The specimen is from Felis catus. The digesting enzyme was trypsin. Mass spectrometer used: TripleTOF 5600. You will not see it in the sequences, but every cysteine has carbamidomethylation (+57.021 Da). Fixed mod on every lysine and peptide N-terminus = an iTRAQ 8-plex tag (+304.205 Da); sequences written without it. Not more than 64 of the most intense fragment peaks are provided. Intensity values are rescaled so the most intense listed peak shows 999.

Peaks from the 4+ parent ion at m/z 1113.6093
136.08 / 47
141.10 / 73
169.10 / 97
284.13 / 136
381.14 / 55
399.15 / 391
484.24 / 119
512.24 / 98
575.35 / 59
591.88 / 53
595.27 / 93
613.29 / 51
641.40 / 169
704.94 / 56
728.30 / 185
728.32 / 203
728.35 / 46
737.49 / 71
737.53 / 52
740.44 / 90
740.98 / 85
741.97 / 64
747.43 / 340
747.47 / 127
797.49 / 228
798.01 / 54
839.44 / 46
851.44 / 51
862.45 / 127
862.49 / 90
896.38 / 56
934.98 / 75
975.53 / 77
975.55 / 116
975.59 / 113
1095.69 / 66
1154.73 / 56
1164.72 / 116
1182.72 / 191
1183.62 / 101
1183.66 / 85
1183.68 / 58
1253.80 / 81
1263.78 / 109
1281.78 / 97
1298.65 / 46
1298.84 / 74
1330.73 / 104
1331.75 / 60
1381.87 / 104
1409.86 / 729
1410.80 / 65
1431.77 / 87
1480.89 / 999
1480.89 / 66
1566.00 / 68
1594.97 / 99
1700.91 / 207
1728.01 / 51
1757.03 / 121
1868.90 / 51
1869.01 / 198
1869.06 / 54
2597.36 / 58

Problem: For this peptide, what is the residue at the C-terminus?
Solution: Arginine, written R.

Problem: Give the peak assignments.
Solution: y_5 575.35, y_7 747.43, y_8 862.45, y_9 975.55, y_11 1183.66, y_12 1330.73, y_13 1431.77, y_16 1700.91, y_18 1869.01, y_18++ 934.98, y_25++ 1298.65, b_1 737.53, b_5 1095.69, b_6 1182.72, b_7 1281.78, b_7++ 641.40, b_8 1409.86, b_9 1480.89, b_10++ 797.49, b_11 1757.03, b_6-H2O 1164.72, b_7-H2O 1263.78, b_20-H2O++ 1331.75, a_6 1154.73, a_7 1253.80, internal PA-CO 141.10, internal PA 169.10, internal PAD 284.13, internal PADD 399.15, internal PADDL 512.24, immonium Y 136.08

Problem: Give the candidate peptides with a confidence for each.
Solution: KGSITSVQAIYVPADDLTDPAPATTFAHLDATTVLSR (99%)

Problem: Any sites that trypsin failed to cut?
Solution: Yes, 1: after K1.